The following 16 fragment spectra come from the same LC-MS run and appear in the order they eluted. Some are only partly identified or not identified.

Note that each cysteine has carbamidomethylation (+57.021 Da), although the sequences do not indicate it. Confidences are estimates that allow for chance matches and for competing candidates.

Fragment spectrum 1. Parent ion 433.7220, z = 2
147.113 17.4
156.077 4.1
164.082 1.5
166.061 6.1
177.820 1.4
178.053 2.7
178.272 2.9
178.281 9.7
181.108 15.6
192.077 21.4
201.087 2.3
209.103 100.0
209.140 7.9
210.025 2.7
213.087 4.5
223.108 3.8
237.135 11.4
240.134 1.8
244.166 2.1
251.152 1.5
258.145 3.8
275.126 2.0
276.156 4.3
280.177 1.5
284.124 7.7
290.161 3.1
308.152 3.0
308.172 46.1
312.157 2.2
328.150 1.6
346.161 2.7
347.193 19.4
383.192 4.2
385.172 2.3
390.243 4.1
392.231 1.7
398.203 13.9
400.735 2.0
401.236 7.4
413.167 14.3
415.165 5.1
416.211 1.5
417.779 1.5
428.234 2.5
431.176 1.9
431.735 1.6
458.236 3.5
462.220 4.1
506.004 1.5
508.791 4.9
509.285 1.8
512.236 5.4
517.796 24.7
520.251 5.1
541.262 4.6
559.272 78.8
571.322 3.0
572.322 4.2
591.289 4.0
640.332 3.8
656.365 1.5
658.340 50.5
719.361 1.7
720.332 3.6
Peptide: AHVPDAEK
Reliability: 99%
Mods: none
Calculated monoisotopic mass: 865.4294 Da
Bond coverage: 7 of 7
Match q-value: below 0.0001
Fragment ions:
- 147.11: y1
- 181.11: a2
- 201.09: AE internal
- 209.10: b2
- 209.14: HV-CO internal
- 213.09: PD internal
- 237.14: HV internal
- 258.15: y2-H2O
- 276.16: y2
- 280.18: a3
- 284.12: PDA internal
- 290.16: b3-H2O
- 308.17: b3
- 312.16: VPD internal
- 347.19: y3
- 383.19: VPDA internal
- 398.20: y7++
- 413.17: PDAE internal
- 462.22: y4
- 520.25: b5
- 541.26: y5-H2O
- 559.27: y5
- 591.29: b6
- 640.33: y6-H2O
- 658.34: y6
- 720.33: b7

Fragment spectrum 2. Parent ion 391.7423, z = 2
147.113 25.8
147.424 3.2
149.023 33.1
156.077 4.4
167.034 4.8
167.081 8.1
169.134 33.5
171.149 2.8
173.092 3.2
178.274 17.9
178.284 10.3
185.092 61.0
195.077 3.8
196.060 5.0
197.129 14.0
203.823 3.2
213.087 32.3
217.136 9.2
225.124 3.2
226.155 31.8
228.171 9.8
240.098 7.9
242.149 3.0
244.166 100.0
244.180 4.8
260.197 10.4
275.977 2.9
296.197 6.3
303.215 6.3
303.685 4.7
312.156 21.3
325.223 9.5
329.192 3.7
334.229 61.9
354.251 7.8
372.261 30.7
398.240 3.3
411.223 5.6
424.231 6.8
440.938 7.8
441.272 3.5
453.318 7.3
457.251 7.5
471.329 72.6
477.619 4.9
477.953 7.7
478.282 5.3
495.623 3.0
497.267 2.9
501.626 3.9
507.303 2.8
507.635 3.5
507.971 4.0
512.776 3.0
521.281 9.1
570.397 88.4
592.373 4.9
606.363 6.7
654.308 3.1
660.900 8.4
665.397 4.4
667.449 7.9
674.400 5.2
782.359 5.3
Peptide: DPVVKPK
Reliability: 99%
Mods: none
Calculated monoisotopic mass: 781.4698 Da
Bond coverage: 6 of 6
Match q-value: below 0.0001
Fragment ions:
- 147.11: y1
- 169.13: PV-CO internal
- 185.09: a2
- 195.08: b2-H2O
- 197.13: PV internal
- 213.09: b2
- 226.16: y2-H2O
- 228.17: VK internal
- 244.17: y2
- 296.20: PVV internal
- 312.16: b3
- 325.22: VKP internal
- 334.23: y6++
- 354.25: y3-H2O
- 372.26: y3
- 411.22: b4
- 453.32: y4-H2O
- 471.33: y4
- 570.40: y5
- 667.45: y6

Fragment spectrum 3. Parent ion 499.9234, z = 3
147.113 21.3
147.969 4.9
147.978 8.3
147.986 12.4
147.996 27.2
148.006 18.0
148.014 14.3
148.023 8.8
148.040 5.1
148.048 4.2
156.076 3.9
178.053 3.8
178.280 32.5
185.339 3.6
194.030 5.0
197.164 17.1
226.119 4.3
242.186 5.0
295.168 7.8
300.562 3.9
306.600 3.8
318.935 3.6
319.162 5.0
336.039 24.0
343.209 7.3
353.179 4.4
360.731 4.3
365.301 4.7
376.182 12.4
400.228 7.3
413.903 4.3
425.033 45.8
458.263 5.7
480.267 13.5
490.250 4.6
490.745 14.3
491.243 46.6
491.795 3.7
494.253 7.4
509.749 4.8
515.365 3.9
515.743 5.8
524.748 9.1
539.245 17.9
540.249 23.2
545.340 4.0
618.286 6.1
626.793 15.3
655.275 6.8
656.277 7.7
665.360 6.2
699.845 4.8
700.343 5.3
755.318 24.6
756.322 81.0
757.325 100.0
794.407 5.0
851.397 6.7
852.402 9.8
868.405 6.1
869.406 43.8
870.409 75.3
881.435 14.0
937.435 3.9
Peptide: VSRHHSETNFGVK
Reliability: 90%
Mods: none
Calculated monoisotopic mass: 1496.7484 Da
Bond coverage: 9 of 12
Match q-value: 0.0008
Fragment ions:
- 147.11: y1
- 343.21: b3
- 480.27: b4
- 509.75: y9++
- 515.74: b9-H2O++
- 524.75: b9++
- 618.29: b11-NH3++
- 626.79: b11++
- 665.36: y6
- 699.85: y12++
- 700.34: y12++ 13C
- 794.41: y7
- 881.44: y8
Probably mixed in: KITDYGGDK/2 at m/z 498.75, with b2 242.19, y3 319.16, y4 376.18, b4 458.26, y5 539.25, y7 755.32, y8 868.41

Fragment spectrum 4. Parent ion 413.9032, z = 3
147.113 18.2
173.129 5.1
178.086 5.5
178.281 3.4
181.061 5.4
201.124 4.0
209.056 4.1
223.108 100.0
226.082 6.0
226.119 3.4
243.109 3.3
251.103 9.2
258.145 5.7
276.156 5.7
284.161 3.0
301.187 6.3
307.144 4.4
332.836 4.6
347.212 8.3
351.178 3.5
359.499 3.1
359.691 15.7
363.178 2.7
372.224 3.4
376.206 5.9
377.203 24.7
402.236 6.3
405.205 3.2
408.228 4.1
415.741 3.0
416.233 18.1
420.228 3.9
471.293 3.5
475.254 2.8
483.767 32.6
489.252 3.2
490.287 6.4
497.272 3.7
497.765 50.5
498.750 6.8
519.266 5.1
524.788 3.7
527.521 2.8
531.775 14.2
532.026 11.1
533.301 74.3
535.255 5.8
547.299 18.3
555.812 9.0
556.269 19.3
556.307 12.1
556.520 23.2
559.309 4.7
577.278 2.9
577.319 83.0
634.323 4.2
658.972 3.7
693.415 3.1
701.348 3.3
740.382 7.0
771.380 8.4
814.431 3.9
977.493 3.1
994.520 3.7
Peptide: NRYQRLYVK
Reliability: 98%
Mods: none
Calculated monoisotopic mass: 1238.6884 Da
Bond coverage: 4 of 8
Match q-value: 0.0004
Fragment ions:
- 147.11: y1
- 351.18: b5-NH3++
- 359.69: b5++
- 408.23: precursor-NH3+++
- 416.23: b6++
- 489.25: b7-NH3++
- 497.77: b7++
- 547.30: b8++
- 701.35: b5-NH3
- 814.43: b6-NH3
- 977.49: b7-NH3
- 994.52: b7
Probably mixed in: SYSITEK/2 at m/z 414.21, with b2 251.10, y2 276.16, y3 377.20, y4 490.29, y5 577.32, y6 740.38

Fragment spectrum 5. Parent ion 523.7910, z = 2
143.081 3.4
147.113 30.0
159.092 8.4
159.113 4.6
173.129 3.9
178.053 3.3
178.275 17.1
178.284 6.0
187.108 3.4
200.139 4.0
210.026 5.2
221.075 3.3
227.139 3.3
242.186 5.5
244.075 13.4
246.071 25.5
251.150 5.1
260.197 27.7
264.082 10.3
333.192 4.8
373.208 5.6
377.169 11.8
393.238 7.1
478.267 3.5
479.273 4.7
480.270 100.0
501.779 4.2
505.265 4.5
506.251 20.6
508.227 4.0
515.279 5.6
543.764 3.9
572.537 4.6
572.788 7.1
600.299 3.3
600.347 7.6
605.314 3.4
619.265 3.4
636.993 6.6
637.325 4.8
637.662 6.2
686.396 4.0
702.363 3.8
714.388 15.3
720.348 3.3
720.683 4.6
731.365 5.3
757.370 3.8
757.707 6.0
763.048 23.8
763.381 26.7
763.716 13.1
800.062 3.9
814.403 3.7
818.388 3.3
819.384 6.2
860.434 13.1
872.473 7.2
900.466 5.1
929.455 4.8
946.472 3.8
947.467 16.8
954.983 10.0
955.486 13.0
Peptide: TRTLQNWK
Reliability: 85%
Mods: none
Calculated monoisotopic mass: 1045.5669 Da
Bond coverage: 3 of 7
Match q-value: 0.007
Fragment ions:
- 147.11: y1
- 159.09: immonium W
- 333.19: y2
- 515.28: precursor-NH3++
- 600.35: b5
- 686.40: a6
- 714.39: b6
- 872.47: a7
- 900.47: b7

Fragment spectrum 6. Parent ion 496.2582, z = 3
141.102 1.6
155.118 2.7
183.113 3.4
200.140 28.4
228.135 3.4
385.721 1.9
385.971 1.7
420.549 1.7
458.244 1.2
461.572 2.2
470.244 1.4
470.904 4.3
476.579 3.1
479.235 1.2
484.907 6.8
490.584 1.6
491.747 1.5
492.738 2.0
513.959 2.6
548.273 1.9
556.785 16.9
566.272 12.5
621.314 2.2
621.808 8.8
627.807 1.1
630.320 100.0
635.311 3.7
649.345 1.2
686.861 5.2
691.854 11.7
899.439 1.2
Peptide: NIFGRYSSQRMK
Reliability: 90%
Mods: none
Calculated monoisotopic mass: 1485.7511 Da
Bond coverage: 5 of 11
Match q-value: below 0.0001
Fragment ions:
- 200.14: a2
- 228.14: b2
- 420.55: y10+++
- 458.24: y11+++
- 490.58: precursor-NH3+++
- 548.27: y9-NH3++
- 556.79: y9++
- 621.31: y10-H2O++
- 621.81: y10-NH3++
- 630.32: y10++
- 649.35: y5
- 686.86: y11++
- 899.44: y7

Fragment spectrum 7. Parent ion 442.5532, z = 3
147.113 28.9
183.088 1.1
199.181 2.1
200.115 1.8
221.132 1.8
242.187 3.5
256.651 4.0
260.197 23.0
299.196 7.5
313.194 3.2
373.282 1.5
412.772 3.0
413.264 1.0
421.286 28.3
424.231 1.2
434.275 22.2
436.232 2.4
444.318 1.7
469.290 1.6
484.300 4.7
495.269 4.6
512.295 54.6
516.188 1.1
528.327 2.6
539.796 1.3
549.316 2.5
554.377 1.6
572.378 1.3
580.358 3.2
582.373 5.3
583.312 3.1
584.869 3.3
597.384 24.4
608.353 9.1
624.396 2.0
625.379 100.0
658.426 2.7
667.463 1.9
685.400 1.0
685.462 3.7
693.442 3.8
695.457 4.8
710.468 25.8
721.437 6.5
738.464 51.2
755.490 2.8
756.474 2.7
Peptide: CSERMLLFRN
Reliability: 90%
Mods: only the fixed ones
Calculated monoisotopic mass: 1324.6380 Da
Bond coverage: 4 of 9
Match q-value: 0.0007
Fragment ions:
- 436.23: y3
- 516.19: b4-NH3
- 539.80: y8++
- 549.32: y4
- 583.31: y9++

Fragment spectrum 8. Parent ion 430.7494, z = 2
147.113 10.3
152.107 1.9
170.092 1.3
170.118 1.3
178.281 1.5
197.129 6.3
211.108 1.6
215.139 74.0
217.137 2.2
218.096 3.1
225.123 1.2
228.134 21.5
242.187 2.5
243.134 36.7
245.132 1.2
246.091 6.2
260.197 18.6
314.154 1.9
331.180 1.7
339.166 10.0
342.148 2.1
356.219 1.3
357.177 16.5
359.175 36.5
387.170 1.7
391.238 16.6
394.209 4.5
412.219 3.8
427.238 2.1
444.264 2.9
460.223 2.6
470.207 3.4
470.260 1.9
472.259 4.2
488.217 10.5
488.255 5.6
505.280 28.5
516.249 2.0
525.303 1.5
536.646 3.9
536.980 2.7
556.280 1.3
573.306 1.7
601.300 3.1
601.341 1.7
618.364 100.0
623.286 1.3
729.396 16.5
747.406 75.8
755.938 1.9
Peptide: LEINMLK
Reliability: 99%
Mods: none
Calculated monoisotopic mass: 859.4837 Da
Bond coverage: 6 of 6
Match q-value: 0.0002
Fragment ions:
- 147.11: y1
- 215.14: a2
- 217.14: ML-CO internal
- 218.10: NM-CO internal
- 225.12: b2-H2O
- 228.13: IN internal
- 242.19: y2-H2O
- 243.13: b2
- 245.13: ML internal
- 246.09: NM internal
- 260.20: y2
- 339.17: EIN-H2O internal
- 356.22: b3
- 357.18: EIN internal
- 359.18: INM internal
- 391.24: y3
- 470.26: b4
- 472.26: INML internal
- 488.22: EINM internal
- 488.26: y4-NH3
- 505.28: y4
- 573.31: a5
- 601.30: b5
- 601.34: y5-NH3
- 618.36: y5
- 729.40: y6-H2O
- 747.41: y6

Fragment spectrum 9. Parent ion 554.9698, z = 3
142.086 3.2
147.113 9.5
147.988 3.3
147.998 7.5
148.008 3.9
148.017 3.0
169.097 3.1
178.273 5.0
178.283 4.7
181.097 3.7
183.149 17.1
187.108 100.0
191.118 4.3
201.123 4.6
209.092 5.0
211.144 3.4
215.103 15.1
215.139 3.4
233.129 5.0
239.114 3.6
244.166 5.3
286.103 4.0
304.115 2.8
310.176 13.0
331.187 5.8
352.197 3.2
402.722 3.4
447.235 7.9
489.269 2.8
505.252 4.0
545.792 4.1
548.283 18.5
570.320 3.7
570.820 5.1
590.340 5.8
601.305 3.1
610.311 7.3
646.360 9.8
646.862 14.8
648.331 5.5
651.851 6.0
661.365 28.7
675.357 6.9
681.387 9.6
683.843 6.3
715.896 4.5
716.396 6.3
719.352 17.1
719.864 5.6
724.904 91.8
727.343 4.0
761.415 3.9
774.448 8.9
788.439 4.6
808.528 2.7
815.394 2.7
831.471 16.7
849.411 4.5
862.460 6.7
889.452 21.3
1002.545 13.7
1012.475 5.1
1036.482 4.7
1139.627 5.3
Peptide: DVSFRNIGIITHYK
Reliability: 99%
Mods: none
Calculated monoisotopic mass: 1661.8889 Da
Bond coverage: 10 of 13
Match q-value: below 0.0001
Fragment ions:
- 147.11: y1
- 187.11: a2
- 215.10: b2
- 215.14: IT internal
- 239.11: TH internal
- 310.18: y2
- 331.19: y5++
- 352.20: ITH internal
- 447.24: y3
- 505.25: SFRN internal
- 548.28: y4
- 661.37: y5
- 681.39: y11++
- 715.90: y12-H2O++
- 716.40: y12-NH3++
- 719.35: b6
- 724.90: y12++
- 774.45: y6
- 831.47: y7
- 889.45: b8
- 1002.55: b9

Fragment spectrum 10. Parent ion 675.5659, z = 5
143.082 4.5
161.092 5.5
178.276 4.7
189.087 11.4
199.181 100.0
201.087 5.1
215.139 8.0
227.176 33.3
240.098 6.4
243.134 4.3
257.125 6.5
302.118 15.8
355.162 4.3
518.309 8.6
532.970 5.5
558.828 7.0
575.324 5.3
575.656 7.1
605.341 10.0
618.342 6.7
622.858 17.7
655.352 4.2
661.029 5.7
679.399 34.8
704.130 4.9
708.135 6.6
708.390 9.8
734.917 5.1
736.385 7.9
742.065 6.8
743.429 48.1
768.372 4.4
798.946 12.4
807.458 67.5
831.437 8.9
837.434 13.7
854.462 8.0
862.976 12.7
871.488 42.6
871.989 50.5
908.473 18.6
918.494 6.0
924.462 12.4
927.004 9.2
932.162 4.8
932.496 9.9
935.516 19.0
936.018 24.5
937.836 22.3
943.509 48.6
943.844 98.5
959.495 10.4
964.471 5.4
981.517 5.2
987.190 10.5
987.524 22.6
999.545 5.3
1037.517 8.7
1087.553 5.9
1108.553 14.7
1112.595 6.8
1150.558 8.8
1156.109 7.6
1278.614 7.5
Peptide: LISTMPGIHLSPEQQQQQLQSLREQVRTK
Reliability: 99%
Mods: none
Calculated monoisotopic mass: 3372.7936 Da
Bond coverage: 14 of 28
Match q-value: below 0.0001
Fragment ions:
- 161.09: ST-CO internal
- 189.09: ST internal
- 199.18: a2
- 227.18: b2
- 257.13: QQ internal
- 355.16: PEQ internal
- 518.31: PGIHL internal
- 558.83: y9++
- 605.34: PGIHLS internal
- 622.86: y10++
- 679.40: y11++
- 734.92: y12-NH3++
- 742.07: y18+++
- 743.43: y12++
- 798.95: y13-NH3++
- 807.46: y13++
- 854.46: y21+++
- 862.98: y14-NH3++
- 871.49: y14++
- 871.99: y14++ 13C
- 927.00: y15-NH3++
- 932.50: b9-H2O
- 935.52: y15++
- 936.02: y15++ 13C
- 943.51: y24+++
- 943.84: y24+++ 13C
- 987.19: y25+++
- 987.52: y25+++ 13C
- 999.55: y16++
- 1112.60: y18++
- 1156.11: y19++

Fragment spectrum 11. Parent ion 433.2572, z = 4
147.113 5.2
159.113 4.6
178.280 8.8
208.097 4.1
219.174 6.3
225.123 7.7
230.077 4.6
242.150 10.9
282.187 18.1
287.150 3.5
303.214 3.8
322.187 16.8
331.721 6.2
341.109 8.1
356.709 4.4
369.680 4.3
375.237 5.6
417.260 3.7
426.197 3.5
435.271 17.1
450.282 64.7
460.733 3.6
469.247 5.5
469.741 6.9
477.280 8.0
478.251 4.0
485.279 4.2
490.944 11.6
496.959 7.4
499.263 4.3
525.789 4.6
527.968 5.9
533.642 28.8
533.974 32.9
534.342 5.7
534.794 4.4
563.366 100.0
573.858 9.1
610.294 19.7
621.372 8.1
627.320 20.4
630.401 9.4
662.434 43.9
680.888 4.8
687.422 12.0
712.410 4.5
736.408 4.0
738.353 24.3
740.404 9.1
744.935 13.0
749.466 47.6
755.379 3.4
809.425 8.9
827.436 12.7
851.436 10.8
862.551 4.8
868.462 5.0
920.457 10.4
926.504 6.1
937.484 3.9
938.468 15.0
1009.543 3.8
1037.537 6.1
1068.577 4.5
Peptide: LQDNLRQLSVLFRK
Reliability: 99%
Mods: none
Calculated monoisotopic mass: 1728.9999 Da
Bond coverage: 12 of 13
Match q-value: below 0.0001
Fragment ions:
- 147.11: y1
- 225.12: b2-NH3
- 230.08: DN internal
- 242.15: b2
- 282.19: y4++
- 303.21: y2
- 331.72: y5++
- 375.24: y6++
- 417.26: LFR internal
- 450.28: y3
- 485.28: RQLS internal
- 496.96: y12+++
- 499.26: DNLR internal
- 525.79: b9-H2O++
- 534.79: b9++
- 563.37: y4
- 573.86: y9++
- 630.40: y10++
- 662.43: y5
- 687.42: y11++
- 712.41: a6
- 740.40: b6
- 744.94: y12++
- 749.47: y6
- 851.44: b7-NH3
- 862.55: y7
- 868.46: b7
- 1068.58: b9

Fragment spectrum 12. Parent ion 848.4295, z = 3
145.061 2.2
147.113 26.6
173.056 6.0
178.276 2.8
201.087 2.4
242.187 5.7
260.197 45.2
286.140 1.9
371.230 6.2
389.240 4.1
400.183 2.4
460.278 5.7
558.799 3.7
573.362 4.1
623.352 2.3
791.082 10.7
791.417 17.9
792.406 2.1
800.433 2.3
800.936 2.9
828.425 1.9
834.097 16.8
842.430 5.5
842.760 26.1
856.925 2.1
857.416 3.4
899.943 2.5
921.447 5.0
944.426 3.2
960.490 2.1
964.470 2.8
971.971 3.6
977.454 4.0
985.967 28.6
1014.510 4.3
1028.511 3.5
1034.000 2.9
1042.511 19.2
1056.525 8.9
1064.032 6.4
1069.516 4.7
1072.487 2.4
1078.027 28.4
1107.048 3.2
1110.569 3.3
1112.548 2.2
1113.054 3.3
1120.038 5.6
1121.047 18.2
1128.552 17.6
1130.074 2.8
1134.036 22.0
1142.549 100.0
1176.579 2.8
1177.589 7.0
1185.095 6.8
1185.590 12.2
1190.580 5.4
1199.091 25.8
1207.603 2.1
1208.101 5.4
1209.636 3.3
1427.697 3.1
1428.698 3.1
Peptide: none found

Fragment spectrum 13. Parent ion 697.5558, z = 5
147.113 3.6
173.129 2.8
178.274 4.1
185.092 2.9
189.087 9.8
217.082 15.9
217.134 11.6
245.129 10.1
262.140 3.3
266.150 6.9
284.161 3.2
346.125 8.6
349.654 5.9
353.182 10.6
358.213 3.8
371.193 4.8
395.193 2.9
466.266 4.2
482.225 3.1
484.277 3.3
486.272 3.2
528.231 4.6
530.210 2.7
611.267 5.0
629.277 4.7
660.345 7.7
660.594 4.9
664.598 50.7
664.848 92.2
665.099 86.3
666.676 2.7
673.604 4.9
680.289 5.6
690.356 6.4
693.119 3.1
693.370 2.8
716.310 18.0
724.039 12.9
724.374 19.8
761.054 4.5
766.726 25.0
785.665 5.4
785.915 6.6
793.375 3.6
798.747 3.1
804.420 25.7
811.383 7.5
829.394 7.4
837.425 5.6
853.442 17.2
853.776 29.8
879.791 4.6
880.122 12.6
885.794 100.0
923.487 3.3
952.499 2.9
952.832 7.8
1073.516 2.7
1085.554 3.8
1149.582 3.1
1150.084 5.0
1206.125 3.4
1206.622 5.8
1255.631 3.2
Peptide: SEEPSVSIPFLQTALLRSSGSLGHRPSQEMDK
Reliability: 90%
Mods: none
Calculated monoisotopic mass: 3482.7464 Da
Bond coverage: 14 of 31
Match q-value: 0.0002
Fragment ions:
- 147.11: y1
- 189.09: a2
- 217.08: b2
- 262.14: y2
- 266.15: PSV-H2O internal
- 284.16: PSV internal
- 346.13: b3
- 358.21: IPF internal
- 371.19: PSVS internal
- 484.28: PSVSI internal
- 486.27: PFLQ internal
- 530.21: b5
- 611.27: b6-H2O
- 629.28: b6
- 666.68: y18+++
- 690.36: y19+++
- 716.31: b7
- 724.04: y20+++
- 724.37: y20+++ 13C
- 766.73: y21+++
- 804.42: y22+++
- 811.38: b8-H2O
- 829.39: b8
- 853.44: y23+++
- 853.78: y23+++ 13C
- 885.79: y24+++
- 923.49: y25+++
- 952.50: y26+++
- 952.83: y26+++ 13C
- 1073.52: b10
- 1085.55: y20++
- 1149.58: y21++
- 1150.08: y21++ 13C
- 1206.13: y22++
- 1206.62: y22++ 13C

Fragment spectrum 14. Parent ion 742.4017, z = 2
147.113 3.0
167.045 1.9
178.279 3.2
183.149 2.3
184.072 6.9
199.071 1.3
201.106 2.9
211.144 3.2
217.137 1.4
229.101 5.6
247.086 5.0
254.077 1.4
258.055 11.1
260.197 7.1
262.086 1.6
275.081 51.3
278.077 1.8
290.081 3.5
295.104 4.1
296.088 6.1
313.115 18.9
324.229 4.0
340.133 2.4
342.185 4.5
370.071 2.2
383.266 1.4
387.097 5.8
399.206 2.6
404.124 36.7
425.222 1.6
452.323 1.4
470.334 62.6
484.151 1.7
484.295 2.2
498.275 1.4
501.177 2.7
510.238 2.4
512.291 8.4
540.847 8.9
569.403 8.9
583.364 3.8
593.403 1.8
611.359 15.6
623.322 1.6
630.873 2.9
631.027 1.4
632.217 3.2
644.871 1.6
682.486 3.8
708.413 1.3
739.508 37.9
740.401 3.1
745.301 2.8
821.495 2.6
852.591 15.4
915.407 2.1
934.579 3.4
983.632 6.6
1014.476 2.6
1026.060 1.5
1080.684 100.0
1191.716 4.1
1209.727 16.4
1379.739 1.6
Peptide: NCEPMIGLVPILK
Reliability: 99%
Mods: only the fixed ones
Calculated monoisotopic mass: 1482.7938 Da
Bond coverage: 10 of 12
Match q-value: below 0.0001
Fragment ions:
- 147.11: y1
- 183.15: PI-CO internal
- 201.11: PM-CO internal
- 211.14: PI internal
- 229.10: PM internal
- 247.09: a2
- 258.06: b2-NH3
- 260.20: y2
- 262.09: CE-CO internal
- 275.08: b2
- 290.08: CE internal
- 324.23: PIL internal
- 342.19: PMI internal
- 383.27: IGLV internal
- 387.10: b3-NH3
- 399.21: PMIG internal
- 404.12: b3
- 452.32: y4-H2O
- 470.33: y4
- 484.15: b4-NH3
- 501.18: b4
- 512.29: PMIGL internal
- 540.85: y10++
- 569.40: y5
- 611.36: PMIGLV internal
- 632.22: b5
- 682.49: y6
- 739.51: y7
- 745.30: b6
- 852.59: y8
- 915.41: b8
- 983.63: y9
- 1014.48: b9
- 1080.68: y10
- 1191.72: y11-H2O
- 1209.73: y11

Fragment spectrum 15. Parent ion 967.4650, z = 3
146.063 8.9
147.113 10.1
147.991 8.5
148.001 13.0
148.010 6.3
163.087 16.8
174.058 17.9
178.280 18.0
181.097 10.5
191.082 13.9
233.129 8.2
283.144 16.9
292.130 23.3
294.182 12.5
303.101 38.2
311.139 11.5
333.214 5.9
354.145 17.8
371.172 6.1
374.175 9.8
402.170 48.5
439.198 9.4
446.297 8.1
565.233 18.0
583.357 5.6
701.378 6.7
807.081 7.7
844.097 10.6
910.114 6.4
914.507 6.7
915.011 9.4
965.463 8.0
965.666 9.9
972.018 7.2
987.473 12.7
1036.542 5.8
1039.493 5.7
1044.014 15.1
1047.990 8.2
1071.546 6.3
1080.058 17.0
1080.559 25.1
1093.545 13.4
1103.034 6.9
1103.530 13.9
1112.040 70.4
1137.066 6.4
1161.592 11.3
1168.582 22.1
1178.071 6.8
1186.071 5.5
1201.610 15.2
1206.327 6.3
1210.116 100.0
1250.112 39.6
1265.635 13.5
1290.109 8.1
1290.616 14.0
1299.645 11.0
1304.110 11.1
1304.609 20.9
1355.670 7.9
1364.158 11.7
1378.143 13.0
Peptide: [Acetyl]-MEVYIPSFRYEESDLERGYTVFK
Reliability: 90%
Mods: acetylation on the N-terminus
Calculated monoisotopic mass: 2899.3738 Da
Bond coverage: 7 of 22
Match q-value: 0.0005
Fragment ions:
- 146.06: a1
- 147.11: y1
- 174.06: b1
- 294.18: y2
- 303.10: b2
- 374.18: a3
- 402.17: b3
- 565.23: b4
- 1103.03: y18-H2O++
- 1103.53: y18-NH3++
- 1112.04: y18++
- 1168.58: y19++
- 1250.11: y20++
- 1299.65: y21++
- 1304.11: b21++
- 1304.61: b21++ 13C
- 1364.16: y22++

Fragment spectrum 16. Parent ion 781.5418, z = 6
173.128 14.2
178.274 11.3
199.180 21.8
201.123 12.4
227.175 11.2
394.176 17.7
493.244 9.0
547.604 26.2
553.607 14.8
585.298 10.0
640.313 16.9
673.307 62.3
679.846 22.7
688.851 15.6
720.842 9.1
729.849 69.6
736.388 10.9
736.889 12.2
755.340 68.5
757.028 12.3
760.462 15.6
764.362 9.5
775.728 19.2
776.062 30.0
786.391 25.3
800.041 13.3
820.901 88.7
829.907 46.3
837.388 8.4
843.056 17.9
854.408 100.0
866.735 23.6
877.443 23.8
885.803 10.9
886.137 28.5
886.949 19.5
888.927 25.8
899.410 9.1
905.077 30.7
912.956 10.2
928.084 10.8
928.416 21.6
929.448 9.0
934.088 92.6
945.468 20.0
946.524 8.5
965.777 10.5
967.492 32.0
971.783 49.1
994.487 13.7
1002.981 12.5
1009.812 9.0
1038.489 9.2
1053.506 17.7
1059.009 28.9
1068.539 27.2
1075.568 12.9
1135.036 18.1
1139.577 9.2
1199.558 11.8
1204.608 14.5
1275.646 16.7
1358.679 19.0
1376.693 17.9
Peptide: DRLKPECSTEELLSILSDAEEYTDLPVRHNEDHMNSELAK
Reliability: 90%
Mods: only the fixed ones
Calculated monoisotopic mass: 4683.2069 Da
Bond coverage: 16 of 39
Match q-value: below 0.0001
Fragment ions:
- 199.18: LL-CO internal
- 201.12: y2-NH3
- 227.18: LL internal
- 553.61: b14+++
- 673.31: b11++
- 720.84: b12-H2O++
- 729.85: b12++
- 757.03: y19+++
- 786.39: b13++
- 800.04: y20+++
- 820.90: b14-H2O++
- 829.91: b14++
- 843.06: y21+++
- 866.74: y22+++
- 877.44: b15-H2O++
- 888.93: y15++
- 905.08: y23+++
- 929.45: y8
- 934.09: y24+++
- 945.47: y16++
- 971.78: y25+++
- 1002.98: y17++
- 1038.49: y27+++
- 1053.51: y18++
- 1135.04: y19++
- 1199.56: y20++
Probably mixed in: KIIEYIGEEEATLVDFVCSK/3 at m/z 781.73, with y3 394.18, y4 493.24, y5 640.31, y6 755.34, b6 760.46, y7 854.41, b8 946.52, y8 967.49, y9 1068.54, b9 1075.57, y10 1139.58, b10 1204.61, b11 1275.65, b12 1376.69

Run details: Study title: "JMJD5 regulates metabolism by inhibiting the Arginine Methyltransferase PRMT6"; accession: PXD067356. The study covers Homo sapiens and Mus musculus. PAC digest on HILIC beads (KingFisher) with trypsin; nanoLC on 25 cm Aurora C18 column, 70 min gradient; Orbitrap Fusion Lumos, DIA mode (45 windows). The sample: genotype: JMJD5 wild type. Proteolytic enzyme: trypsin. Fragmentation by HCD; spectra measured on Orbitrap Fusion Lumos.